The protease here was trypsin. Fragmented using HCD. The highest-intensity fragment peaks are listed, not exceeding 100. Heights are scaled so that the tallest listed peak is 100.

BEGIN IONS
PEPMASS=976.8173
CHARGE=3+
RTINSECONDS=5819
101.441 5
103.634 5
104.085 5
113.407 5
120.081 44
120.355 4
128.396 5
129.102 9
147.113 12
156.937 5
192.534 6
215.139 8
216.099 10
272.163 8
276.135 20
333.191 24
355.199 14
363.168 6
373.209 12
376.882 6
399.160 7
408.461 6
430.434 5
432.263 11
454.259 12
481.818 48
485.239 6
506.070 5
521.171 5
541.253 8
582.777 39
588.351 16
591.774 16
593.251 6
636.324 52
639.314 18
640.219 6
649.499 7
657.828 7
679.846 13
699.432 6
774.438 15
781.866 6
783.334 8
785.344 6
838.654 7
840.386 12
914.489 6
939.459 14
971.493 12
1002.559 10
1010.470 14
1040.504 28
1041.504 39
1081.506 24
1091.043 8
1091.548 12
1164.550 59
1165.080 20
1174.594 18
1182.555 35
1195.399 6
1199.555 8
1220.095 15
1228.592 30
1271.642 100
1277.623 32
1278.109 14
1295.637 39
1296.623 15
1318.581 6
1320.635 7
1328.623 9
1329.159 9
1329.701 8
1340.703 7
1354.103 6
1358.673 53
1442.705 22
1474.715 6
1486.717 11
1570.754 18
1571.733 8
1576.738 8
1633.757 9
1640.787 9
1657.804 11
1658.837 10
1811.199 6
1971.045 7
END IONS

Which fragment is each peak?
147.113 y(1) +K; 333.191 y(2) +W; 432.263 y(3) +V; 588.351 y(5) +GV; 774.438 y(6) +W; 1002.559 y(8) +EV; 1174.594 y(10) +GD; 1271.642 y(11) +P; 636.324 y(11)²⁺; 1358.673 y(12) +S; 679.846 y(12)²⁺; 1486.717 y(13) +Q; 783.334 b(6); 1010.470 b(9) +GGI; 1081.506 b(10) +A; 541.253 b(10)²⁺; 1182.555 b(11) +T; 591.774 b(11)²⁺; 1295.637 b(12) +I; 1442.705 b(13) +F; 1570.754 b(14) +Q; 1657.804 b(15) +S; 1199.555 b(22)²⁺; 129.102 y(1)-H2O; 1164.550 b(11)-H2O; 582.777 b(11)-H2O²⁺; 1277.623 b(12)-H2O; 639.314 b(12)-H2O²⁺; 1640.787 b(15)-NH3; 215.139 int(TI); 216.099 int(SQ); 276.135 int(FQ); 363.168 int(FQS); 120.081 imm(F)

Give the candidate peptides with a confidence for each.
[Acetyl]-TSQTWHGGIATIFQSPGDEVWGVVWK
Estimated confidence: 0.99

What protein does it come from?
Gamma-glutamylcyclotransferase (GGCT, O75223), residues 60 to 85.